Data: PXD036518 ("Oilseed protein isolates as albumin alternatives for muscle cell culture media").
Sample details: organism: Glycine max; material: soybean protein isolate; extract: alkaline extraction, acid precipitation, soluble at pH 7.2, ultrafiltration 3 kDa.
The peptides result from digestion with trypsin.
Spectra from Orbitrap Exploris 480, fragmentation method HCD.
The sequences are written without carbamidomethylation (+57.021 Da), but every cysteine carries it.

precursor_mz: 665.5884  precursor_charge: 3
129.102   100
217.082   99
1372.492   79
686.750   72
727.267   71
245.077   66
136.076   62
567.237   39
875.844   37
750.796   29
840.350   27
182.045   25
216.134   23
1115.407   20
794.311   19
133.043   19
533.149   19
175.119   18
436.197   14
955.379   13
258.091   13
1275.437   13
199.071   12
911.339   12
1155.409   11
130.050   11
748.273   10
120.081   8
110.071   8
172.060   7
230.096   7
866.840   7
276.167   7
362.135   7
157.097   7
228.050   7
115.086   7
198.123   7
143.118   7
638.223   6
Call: DEYSKPCCDLCMCTR
Reliability: 0.99
Mods: only the fixed ones
Formula: C77H123N23O29S5
Monoisotopic mass: 1993.7461 Da
Explained intensity: 78%
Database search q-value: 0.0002
Precursor neutral mass: 1993.743 Da
Order not shown by the fragments: D1-E2
Annotation:
129.102   100 = ?
217.082   99 = a2
1372.492   79 = y10
686.750   72 = y10²⁺
727.267   71 = y5
245.077   66 = b2
136.076   62 = Imm-Y
567.237   39 = y4
875.844   37 = y13²⁺
750.796   29 = y11²⁺
840.350   27 = y6
182.045   25 = ?
216.134   23 = int. SK
1115.407   20 = y8
794.311   19 = y12²⁺
133.043   19 = Imm-C(cam)
533.149   19 = int. PCCD
175.119   18 = y1
436.197   14 = y3
955.379   13 = y7
258.091   13 = int. PC
1275.437   13 = y9
199.071   12 = ?
911.339   12 = ?
1155.409   11 = b9
130.050   11 = ?
748.273   10 = ?
120.081   8 = ?
110.071   8 = ?
172.060   7 = ?
230.096   7 = int. PC-CO
866.840   7 = y13-H2O²⁺
276.167   7 = y2
362.135   7 = ?
157.097   7 = ?
228.050   7 = ?
115.086   7 = ?
198.123   7 = int. SK-H2O
143.118   7 = ?
638.223   6 = y9²⁺